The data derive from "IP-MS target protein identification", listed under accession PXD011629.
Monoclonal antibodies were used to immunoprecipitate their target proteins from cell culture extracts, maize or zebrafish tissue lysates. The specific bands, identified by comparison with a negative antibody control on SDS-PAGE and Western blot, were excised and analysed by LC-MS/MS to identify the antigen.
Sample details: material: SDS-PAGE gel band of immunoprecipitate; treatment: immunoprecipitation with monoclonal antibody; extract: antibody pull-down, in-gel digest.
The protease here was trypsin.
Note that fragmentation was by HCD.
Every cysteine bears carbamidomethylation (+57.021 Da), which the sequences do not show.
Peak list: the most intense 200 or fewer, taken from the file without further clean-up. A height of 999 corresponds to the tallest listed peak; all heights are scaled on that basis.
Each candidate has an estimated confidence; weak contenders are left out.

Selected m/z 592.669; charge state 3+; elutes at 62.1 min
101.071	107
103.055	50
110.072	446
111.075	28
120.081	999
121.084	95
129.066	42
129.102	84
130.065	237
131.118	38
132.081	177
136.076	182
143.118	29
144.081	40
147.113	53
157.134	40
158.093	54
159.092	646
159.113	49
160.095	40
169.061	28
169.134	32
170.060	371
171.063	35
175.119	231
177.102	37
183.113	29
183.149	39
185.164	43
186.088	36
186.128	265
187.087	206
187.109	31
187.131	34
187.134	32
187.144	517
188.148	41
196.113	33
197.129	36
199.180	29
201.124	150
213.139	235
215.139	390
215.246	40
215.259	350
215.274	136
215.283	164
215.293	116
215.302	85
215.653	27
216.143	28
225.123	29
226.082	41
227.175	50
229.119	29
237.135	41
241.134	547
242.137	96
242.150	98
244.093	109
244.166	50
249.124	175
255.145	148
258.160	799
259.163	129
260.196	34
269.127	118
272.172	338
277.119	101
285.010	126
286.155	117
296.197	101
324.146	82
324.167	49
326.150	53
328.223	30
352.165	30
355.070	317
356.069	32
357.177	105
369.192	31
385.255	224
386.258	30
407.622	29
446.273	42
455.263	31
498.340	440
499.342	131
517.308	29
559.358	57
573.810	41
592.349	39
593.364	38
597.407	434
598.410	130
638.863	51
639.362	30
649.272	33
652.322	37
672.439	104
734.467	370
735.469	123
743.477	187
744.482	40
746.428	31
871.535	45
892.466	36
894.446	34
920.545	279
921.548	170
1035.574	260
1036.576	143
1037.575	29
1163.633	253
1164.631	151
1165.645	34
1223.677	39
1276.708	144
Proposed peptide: WVTLLQDWHVILPR 0.99
Chemical formula: C86H130N22O19; Monoisotopic mass: 1774.9883 Da; Bond coverage: 11 of 13; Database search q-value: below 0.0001; Neutral mass: 1774.985 Da
Peaks accounted for: 175.119 [y1] | 272.172 [y2] | 385.255 [y3] | 498.340 [y4] | 597.407 [y5] | 734.467 [y6] | 920.545 [y7] | 1035.574 [y8] | 1163.633 [y9] | 1276.708 [y10] | 638.863 [y10^2] | 286.155 [b2] | 158.093 [y1-NH3] | 255.145 [y2-NH3] | 573.810 [y9-NH3^2] | 369.192 [b3-H2O] | 258.160 [a2] | 328.223 [internal-TLL] | 357.177 [internal-LQD] | 101.071 [imm(Q)] | 110.072 [imm(H)] | 159.092 [imm(W)] | 111.075 [imm(H) isotope] | 160.095 [imm(W) isotope] | 259.163 [a2 isotope] | 386.258 [y3 isotope] | 499.342 [y4 isotope] | 598.410 [y5 isotope] | 639.362 [y10^2 isotope] | 735.469 [y6 isotope] | 921.548 [y7 isotope] | 1036.576 [y8 isotope] | 1037.575 [y8 2nd isotope] | 1164.631 [y9 isotope]